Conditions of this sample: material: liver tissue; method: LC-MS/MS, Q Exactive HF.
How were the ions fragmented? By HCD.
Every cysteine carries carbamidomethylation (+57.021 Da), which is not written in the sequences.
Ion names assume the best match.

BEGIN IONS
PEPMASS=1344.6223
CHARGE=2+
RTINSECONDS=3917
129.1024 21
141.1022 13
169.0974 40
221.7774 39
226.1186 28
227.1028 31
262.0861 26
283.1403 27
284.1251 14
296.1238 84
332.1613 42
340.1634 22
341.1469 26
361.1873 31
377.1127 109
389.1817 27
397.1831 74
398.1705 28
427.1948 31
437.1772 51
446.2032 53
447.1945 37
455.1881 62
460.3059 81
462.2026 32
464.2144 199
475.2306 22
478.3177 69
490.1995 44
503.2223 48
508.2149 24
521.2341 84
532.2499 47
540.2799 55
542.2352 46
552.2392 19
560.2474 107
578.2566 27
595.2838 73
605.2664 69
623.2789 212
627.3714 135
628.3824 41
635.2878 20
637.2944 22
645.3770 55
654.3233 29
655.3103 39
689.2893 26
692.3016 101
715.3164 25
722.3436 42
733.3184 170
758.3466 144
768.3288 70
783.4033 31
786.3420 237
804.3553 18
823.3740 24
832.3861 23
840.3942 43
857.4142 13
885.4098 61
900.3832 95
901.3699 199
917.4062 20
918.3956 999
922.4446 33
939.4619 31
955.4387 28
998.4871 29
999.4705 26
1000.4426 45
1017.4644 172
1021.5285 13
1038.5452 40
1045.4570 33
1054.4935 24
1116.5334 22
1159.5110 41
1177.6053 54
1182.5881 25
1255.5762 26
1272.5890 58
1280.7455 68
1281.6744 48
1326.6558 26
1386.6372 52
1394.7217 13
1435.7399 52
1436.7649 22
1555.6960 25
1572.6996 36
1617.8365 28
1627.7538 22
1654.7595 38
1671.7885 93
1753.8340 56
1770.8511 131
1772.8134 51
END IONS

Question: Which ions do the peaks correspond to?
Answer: {"141.1022": "internal PA-CO", "169.0974": "internal PA", "226.1186": "internal GPA", "227.1028": "internal PE", "262.0861": "b2", "283.1403": "internal GGPA", "284.1251": "internal PEG", "296.1238": "y2", "332.1613": "internal PAY", "341.1469": "internal PEGG", "377.1127": "b3", "389.1817": "internal GPAY", "398.1705": "internal PEGGG", "427.1948": "internal PSQN", "446.2032": "y4-H2O", "455.1881": "internal PEGGGG", "462.2026": "a4", "464.2144": "y4", "490.1995": "b4", "521.2341": "y5", "540.2799": "internal PSQNI", "578.2566": "y6", "654.3233": "internal PSQNIN", "692.3016": "y8", "715.3164": "b6-H2O", "733.3184": "b6", "900.3832": "b8-NH3", "901.3699": "y10-NH3", "917.4062": "b8", "918.3956": "y10", "1000.4426": "y11-NH3", "1017.4644": "y11", "1045.4570": "b9", "1116.5334": "y12", "1159.5110": "b10", "1255.5762": "b11-NH3", "1272.5890": "b11", "1386.6372": "b12", "1555.6960": "b13-NH3", "1572.6996": "b13", "1654.7595": "b14-NH3", "1671.7885": "b14", "1753.8340": "b15-NH3", "1770.8511": "b15"}

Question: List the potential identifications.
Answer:
#1 TCDIKDPSQNINWVVPEGGGGPAYN, probability 0.99